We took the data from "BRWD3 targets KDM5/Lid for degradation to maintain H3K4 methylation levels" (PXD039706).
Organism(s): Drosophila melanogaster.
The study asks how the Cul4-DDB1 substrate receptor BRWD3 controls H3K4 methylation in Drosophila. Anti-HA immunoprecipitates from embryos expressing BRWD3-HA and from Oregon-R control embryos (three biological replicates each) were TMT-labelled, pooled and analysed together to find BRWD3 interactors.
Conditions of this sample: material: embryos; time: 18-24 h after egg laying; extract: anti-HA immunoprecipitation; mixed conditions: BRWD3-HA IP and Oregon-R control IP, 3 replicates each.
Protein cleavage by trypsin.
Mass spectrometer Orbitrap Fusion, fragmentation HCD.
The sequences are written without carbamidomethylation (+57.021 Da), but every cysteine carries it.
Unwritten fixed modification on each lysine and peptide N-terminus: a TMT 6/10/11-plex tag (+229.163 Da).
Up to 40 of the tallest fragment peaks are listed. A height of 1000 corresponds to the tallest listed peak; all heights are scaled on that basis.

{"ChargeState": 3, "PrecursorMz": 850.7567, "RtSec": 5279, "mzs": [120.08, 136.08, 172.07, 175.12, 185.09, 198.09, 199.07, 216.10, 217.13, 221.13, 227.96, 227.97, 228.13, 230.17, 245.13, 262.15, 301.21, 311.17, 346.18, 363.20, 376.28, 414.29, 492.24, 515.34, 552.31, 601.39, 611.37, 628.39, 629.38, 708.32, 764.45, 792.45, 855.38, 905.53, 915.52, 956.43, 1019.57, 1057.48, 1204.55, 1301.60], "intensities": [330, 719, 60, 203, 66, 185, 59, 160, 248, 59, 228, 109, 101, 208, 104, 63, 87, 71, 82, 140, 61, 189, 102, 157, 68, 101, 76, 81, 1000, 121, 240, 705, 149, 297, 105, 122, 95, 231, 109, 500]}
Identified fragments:
imm(F): 120.08
imm(Y): 136.08
y1: 175.12
int(TN-18): 198.09
int(TN): 216.10
int(PF-28): 217.13
int(LN): 228.13
tag ion: 230.17
int(PF): 245.13
y2: 262.15
b1: 301.21
y3-17: 346.18
y3: 363.20
b2: 414.29
y4: 492.24
b3: 515.34
a4: 601.39
b4-18: 611.37
b4: 629.38
y6: 708.32
a5: 764.45
b5: 792.45
y7: 855.38
b6: 905.53
y8: 956.43
b7: 1019.57
y9: 1057.48
y10: 1204.55
y11: 1301.60
Top hit: ALTNYLNTEPFTTFSEETSR (99%)
Molecular formula: C110[13C]4H173N26[15N]O39 | Cleavages seen: 17 of 19 | Protein match: Uncharacterized protein CG45076 (CG45076, C0HK92) | Taxon: Drosophila melanogaster